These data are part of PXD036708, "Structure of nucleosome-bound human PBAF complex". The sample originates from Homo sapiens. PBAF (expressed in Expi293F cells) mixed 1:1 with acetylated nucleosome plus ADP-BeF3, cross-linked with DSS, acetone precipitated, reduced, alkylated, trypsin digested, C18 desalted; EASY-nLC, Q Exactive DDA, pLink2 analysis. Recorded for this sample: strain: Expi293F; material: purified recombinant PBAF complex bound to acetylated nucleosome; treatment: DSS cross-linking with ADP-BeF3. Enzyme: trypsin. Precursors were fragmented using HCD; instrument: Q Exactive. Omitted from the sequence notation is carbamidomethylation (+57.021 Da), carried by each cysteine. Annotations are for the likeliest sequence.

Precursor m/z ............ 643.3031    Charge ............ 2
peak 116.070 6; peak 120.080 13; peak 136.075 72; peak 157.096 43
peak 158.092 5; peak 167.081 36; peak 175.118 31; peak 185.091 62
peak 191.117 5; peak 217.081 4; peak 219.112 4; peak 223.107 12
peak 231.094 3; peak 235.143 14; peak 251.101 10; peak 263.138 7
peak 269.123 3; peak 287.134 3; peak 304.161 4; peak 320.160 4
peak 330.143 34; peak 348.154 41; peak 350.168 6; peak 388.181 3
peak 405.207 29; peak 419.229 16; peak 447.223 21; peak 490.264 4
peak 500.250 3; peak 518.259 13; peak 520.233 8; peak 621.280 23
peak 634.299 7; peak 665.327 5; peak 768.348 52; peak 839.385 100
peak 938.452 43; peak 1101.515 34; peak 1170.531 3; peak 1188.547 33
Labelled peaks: y7+ at 839.385; Y immonium at 136.075; b2+ at 185.091; y6+ at 768.348; a2+ at 157.096; y8+ at 938.452; b3+ at 348.154; b2-H2O+ at 167.081; b3-H2O+ at 330.143; y9+ at 1101.515; y10+ at 1188.547; y1+ at 175.118; y3+ at 405.207; y5+ at 621.280; b4+ at 447.223; a4+ at 419.229; int YV-CO at 235.143; b5+ at 518.259; F immonium at 120.080; int SY-CO at 223.107; int SY at 251.101; y4+ at 520.233; prec-H2O++ at 634.299; int YV at 263.138; int SYV at 350.168; int AF-CO at 191.117; y1-NH3+ at 158.092; b6+ at 665.327; int AF at 219.112; int TD at 217.081; a5+ at 490.264; a3+ at 320.160; y2+ at 304.161; b5-H2O+ at 500.250; y2-NH3+ at 287.134; y3-NH3+ at 388.181; y10-H2O+ at 1170.531
Shortlist:
* PSYVAFTDTER	secure, 99%
Formula: C57H84N14O20
Precursor mass error: -5.4 ppm
Intensity explained: 99%
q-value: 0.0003
Residues whose order the peaks leave open: none